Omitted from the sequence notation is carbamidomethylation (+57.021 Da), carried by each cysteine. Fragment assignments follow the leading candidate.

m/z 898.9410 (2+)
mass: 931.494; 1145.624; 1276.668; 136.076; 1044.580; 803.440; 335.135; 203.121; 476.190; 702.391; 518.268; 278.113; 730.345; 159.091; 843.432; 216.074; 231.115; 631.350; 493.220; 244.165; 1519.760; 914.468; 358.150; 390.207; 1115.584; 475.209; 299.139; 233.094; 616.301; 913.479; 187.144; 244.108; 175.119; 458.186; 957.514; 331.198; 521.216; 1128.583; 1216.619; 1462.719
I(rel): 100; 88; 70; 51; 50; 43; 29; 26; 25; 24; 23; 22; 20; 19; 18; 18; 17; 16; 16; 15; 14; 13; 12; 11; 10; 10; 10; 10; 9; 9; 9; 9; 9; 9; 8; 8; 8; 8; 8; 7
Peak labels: 175.119 y1 | 390.207 y3 | 518.268 y4 | 631.350 y5 | 702.391 y6 | 803.440 y7 | 931.494 y8 | 1044.580 y9 | 1145.624 y10 | 1276.668 y11 | 1462.719 y12 | 1519.760 y13 | 278.113 b2 | 335.135 b3 | 521.216 b4 | 913.479 y8-H2O | 914.468 y8-NH3 | 1128.583 y10-NH3 | 493.220 a4 | 233.094 internal-MT | 244.108 internal-GW | 358.150 internal-NGW | 136.076 imm. Y | 159.091 imm. W
Likeliest peptide: YNGWMTIQTAIQQSR, 99%
Molecular formula: C78H121N23O24S
Backbone bonds with an ion: 12 of 14
From protein: Penicillin-binding protein PBP1A (pbp1a, A0AAX1K0V0)
Taxon: Streptococcus mutans
Observed mass: 1795.867 Da

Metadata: Derived from Streptococcus mutans serotype C. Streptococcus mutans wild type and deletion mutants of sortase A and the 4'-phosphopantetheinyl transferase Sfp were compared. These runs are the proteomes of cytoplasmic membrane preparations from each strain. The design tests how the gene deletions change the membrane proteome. Experimental condition: material: cytoplasmic membrane; medium: Terleckyj defined medium; genotype: srtA deletion. Digestion protease: trypsin. Mass spectrometer: Q Exactive HF.